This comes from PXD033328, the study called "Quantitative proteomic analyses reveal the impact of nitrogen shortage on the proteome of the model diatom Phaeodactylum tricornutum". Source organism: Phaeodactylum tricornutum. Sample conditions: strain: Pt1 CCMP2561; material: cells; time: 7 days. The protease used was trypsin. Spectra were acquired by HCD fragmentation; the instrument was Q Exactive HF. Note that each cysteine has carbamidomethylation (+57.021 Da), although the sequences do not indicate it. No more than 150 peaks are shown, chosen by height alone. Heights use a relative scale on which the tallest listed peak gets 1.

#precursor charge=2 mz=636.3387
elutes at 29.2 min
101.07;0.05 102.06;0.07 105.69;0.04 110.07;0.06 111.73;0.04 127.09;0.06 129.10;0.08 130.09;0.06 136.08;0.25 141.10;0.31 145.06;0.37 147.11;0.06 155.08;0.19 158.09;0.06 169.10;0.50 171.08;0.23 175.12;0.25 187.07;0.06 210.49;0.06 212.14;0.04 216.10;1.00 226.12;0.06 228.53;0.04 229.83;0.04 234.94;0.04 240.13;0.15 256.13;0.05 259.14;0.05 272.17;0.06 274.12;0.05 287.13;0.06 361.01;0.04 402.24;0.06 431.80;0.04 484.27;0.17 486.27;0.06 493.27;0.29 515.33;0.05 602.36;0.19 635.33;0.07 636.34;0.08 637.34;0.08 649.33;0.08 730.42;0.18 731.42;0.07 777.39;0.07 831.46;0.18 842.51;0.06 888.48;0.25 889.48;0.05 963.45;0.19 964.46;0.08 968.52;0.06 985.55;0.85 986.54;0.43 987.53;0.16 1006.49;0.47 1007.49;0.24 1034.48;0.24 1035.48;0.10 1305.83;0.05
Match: SGAAPGTGASLLNR (confident)
Mods: none
Chemical formula: C52H90N18O19
Theoretical neutral mass: 1270.6630 Da
Precursor error: -0.1 ppm
Matched intensity: 63%
Backbone bonds with an ion: 10 of 13
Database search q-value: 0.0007
Precursor neutral mass: 1270.663 Da
Residues the ladder does not order: S1-G2, G8-A9, L12-N13
Explained peaks: 127.09: int. PG-CO; 141.10: int. AP-CO; 145.06: b2; 155.08: int. PG; 158.09: y1-NH3; 169.10: int. AP; 175.12: y1; 216.10: b3; 226.12: int. APG; 240.13: int. AAP; 256.13: int. PGT; 259.14: a4; 287.13: b4; 402.24: y3; 484.27: y10-H2O 2+; 493.27: y10 2+; 515.33: y4; 602.36: y5; 730.42: y7; 731.42: y7 isotope; 831.46: y8; 888.48: y9; 968.52: y10-NH3; 985.55: y10; 986.54: y10 isotope